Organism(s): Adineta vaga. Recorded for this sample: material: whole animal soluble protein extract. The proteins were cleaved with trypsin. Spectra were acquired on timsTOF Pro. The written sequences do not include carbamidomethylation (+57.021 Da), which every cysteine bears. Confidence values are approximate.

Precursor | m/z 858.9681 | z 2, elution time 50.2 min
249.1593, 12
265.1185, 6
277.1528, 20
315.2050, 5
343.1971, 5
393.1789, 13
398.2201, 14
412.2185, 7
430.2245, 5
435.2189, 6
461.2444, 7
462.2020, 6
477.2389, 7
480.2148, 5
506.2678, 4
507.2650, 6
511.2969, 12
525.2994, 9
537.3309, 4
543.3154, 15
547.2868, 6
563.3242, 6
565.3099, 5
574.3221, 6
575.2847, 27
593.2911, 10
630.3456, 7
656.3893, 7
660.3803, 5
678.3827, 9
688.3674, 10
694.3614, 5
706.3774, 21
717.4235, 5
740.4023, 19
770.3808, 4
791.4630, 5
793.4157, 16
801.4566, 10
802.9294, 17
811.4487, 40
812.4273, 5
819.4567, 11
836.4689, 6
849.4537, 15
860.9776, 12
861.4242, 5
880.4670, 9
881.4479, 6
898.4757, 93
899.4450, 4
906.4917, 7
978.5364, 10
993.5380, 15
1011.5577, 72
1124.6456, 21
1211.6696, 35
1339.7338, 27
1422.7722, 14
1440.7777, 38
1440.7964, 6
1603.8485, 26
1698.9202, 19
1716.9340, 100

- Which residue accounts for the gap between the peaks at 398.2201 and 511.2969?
  Gap 113.0768: leucine or isoleucine (L/I), residue mass 113.0841.

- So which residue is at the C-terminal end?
  K = lysine.

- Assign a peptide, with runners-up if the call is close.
  LYTGASLLSATQLNHK
Certainty: 99%

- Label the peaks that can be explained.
  a2+ (249.1593), internal-YT (265.1185), b2+ (277.1528), internal-TQL (343.1971), internal-YTGA (393.1789), y3+ (398.2201), b4+ (435.2189), b5+ (506.2678), y4+ (511.2969), b6-H2O+ (575.2847), b6+ (593.2911), a7+ (678.3827), b7-H2O+ (688.3674), b7+ (706.3774), y6+ (740.4023), a8+ (791.4630), b8-H2O+ (801.4566), y7+ (811.4487), b8+ (819.4567), y8-H2O+ (880.4670), y8-NH3+ (881.4479), y8+ (898.4757), b9+ (906.4917), y9-H2O+ (993.5380), y9+ (1011.5577), y10+ (1124.6456), y11+ (1211.6696), y13+ (1339.7338), y14-H2O+ (1422.7722), y14+ (1440.7777), y15+ (1603.8485), precursor+ (1716.9340)

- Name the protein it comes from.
  Histone deacetylase (EDS130_LOCUS8736, A0A813XR46, Adineta ricciae), residues 108 to 123 (not unique: other genes encoding it, 1).

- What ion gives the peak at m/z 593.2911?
  The signal at m/z 593.2911 corresponds to b6+, namely the first 6 residues (LYTGAS), charge 1+.

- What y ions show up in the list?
  y3, y4, y6, y7, y8, y9, y10, y11, y13, y14 and y15.